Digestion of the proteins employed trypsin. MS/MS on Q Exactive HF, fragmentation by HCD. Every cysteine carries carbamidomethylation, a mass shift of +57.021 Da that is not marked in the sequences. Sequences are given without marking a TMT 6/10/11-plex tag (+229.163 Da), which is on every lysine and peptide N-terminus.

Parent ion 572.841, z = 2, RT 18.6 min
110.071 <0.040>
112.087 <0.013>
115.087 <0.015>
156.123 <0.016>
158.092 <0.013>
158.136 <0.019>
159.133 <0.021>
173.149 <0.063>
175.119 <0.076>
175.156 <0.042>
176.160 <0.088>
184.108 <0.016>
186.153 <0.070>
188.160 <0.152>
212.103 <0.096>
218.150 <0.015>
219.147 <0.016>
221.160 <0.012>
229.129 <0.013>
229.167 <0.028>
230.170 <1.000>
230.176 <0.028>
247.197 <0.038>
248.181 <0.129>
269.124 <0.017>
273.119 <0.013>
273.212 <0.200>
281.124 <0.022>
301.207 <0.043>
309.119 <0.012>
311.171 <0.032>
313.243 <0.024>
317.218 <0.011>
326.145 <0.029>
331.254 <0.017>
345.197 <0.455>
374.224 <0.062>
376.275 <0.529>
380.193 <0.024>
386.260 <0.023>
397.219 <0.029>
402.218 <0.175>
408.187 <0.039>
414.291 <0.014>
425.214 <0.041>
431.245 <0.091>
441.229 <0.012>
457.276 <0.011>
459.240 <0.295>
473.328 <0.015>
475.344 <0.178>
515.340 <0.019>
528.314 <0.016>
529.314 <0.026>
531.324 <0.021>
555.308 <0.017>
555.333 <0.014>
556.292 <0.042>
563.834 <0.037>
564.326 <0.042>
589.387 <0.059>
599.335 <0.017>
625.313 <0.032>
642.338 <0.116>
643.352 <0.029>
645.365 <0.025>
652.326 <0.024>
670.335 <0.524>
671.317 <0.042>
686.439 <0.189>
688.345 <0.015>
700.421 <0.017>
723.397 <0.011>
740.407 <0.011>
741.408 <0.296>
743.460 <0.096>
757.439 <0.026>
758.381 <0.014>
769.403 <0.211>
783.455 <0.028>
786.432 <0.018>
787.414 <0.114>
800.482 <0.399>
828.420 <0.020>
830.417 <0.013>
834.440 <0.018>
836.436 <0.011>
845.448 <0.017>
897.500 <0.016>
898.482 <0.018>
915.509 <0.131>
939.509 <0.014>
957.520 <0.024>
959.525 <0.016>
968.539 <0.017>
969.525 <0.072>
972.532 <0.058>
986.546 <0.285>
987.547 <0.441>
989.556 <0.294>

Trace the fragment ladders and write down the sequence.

Precursor record: m/z 572.841 | charge 2+ | neutral mass 1143.667 Da.

We read the y series from the C-terminus, starting from water plus a proton (19.018):
y1 376.275: +357.257 = K(+229.16)
y2 475.344: +99.069 = V
y3 589.387: +114.043 = N
y4 686.439: +97.052 = P
y5 743.460: +57.021 = G
y6 800.482: +57.022 = G
From the end of the y ladder to the whole peptide (MH+): 344.19 = D with the terminal +229.16

b ions read from the N-terminal end; the starting point is a proton (1.007):
b1 345.197: +344.190 = D with the terminal +229.16
b2 402.218: +57.021 = G
b3 459.240: +57.022 = G
b4 556.292: +97.052 = P
b5 670.335: +114.043 = N
b6 769.403: +99.068 = V
Subtract the last b ion from the whole peptide (MH+, less water): 357.26 = K(+229.16)

Matched to DGGPNVK, 1143.665 Da calc.

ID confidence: very high
Identified fragments: 184.108 -> internal-PN-CO; 212.103 -> internal-PN; 230.170 -> whole tag; 269.124 -> internal-GPN; 311.171 -> internal-PNV; 326.145 -> internal-GGPN; 345.197 -> b1; 374.224 -> a2; 376.275 -> y1; 402.218 -> b2; 431.245 -> a3; 441.229 -> b3-H2O; 459.240 -> b3; 475.344 -> y2; 556.292 -> b4; 563.834 -> p-H2O++; 564.326 -> p-NH3++; 589.387 -> y3; 642.338 -> a5; 652.326 -> b5-H2O; 670.335 -> b5; 686.439 -> y4; 741.408 -> a6; 743.460 -> y5; 769.403 -> b6; 783.455 -> y6-NH3; 800.482 -> y6
Likely interfering peptide: AITGQGVDR, charge 2, m/z 573.33; its peaks: 175.119 -> y1; 414.291 -> b2; 515.340 -> b3; 700.421 -> b5; 757.439 -> b6; 845.448 -> y8